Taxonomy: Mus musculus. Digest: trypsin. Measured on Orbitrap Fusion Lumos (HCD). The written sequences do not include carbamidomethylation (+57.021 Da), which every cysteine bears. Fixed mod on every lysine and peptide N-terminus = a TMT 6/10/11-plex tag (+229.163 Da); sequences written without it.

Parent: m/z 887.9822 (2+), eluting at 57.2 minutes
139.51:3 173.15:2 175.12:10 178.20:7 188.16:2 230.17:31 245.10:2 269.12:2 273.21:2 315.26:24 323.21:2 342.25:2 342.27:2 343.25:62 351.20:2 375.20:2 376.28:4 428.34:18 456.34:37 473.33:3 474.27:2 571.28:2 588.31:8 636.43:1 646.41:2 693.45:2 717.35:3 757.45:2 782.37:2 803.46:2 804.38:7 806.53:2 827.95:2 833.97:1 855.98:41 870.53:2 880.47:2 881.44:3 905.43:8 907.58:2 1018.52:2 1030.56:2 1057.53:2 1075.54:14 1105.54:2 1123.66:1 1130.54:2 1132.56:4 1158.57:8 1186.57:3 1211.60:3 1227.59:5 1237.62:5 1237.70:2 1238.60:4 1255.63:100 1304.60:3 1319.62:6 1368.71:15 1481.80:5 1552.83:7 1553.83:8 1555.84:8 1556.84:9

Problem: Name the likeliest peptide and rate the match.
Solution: LIPM[+15.9949]GITSENVAER (98%)

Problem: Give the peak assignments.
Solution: 175.12 -> y1, 375.20 -> y3, 474.27 -> y4, 588.31 -> y5, 717.35 -> y6, 804.38 -> y7, 905.43 -> y8, 1018.52 -> y9, 1075.54 -> y10, 1319.62 -> y12, 343.25 -> b1, 456.34 -> b2, 757.45 -> b5, 870.53 -> b6, 571.28 -> y5-NH3, 1057.53 -> y10-H2O, 1158.57 -> y11-CH4SO, 1255.63 -> y12-CH4SO, 1368.71 -> y13-CH4SO, 636.43 -> b4-CH4SO, 693.45 -> b5-CH4SO, 806.53 -> b6-CH4SO, 907.58 -> b7-CH4SO, 1123.66 -> b9-CH4SO, 1237.70 -> b10-CH4SO, 315.26 -> a1, 428.34 -> a2, 855.98 -> parent-CH4SO++, 230.17 -> whole tag

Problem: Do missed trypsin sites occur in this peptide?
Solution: The peptide contains none.

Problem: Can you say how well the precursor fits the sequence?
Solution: Error 0.0 ppm vs. calculated m/z 887.9822.